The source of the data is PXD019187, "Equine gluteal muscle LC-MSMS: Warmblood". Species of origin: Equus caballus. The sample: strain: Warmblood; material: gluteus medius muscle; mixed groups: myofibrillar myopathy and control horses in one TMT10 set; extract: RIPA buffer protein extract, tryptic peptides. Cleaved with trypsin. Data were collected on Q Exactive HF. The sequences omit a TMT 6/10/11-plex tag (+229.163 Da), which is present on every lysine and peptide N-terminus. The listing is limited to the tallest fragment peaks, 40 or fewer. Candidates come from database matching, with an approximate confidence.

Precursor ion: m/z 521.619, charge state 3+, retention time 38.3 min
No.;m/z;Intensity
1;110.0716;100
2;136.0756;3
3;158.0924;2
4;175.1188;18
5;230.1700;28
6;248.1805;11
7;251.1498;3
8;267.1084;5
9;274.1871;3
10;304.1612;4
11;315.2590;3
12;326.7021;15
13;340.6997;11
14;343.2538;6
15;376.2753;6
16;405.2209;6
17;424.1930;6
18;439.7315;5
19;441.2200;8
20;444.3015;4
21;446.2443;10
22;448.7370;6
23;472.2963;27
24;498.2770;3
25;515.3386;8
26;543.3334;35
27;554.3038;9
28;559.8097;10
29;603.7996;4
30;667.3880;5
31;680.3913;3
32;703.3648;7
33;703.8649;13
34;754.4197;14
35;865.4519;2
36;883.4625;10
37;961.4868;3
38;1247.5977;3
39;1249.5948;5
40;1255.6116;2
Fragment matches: 175.12 (y1 +R), 304.16 (y2 +E), 441.22 (y3 +H), 554.30 (y4 +L), 667.39 (y5 +L), 754.42 (y6 +S), 883.46 (y7 +E), 343.25 (b1 +L), 472.30 (b2 +E), 543.33 (b3 +A), 680.39 (b4 +H), 340.70 (b4^2), 405.22 (b5^2 +E), 448.74 (b6^2 +S), 158.09 (y1-NH3), 424.19 (y3-NH3), 865.45 (y7-H2O), 439.73 (b6-H2O^2), 315.26 (a1), 444.30 (a2), 515.34 (a3), 251.15 (internal LH), 267.11 (internal HE), 110.07 (Imm-H), 230.17 (tag ion)
Proposed peptide: LEAHESLLHER, 0.99
Modifications: only the fixed ones | Monoisotopic mass: 1561.8415 Da | Share of listed intensity explained: 77% | Bonds covered: 10 of 10 | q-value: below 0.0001 | From protein: Titin (TTN, A0A5F5PKC5) | Measured neutral mass: 1561.835 Da | Order taken from the database: none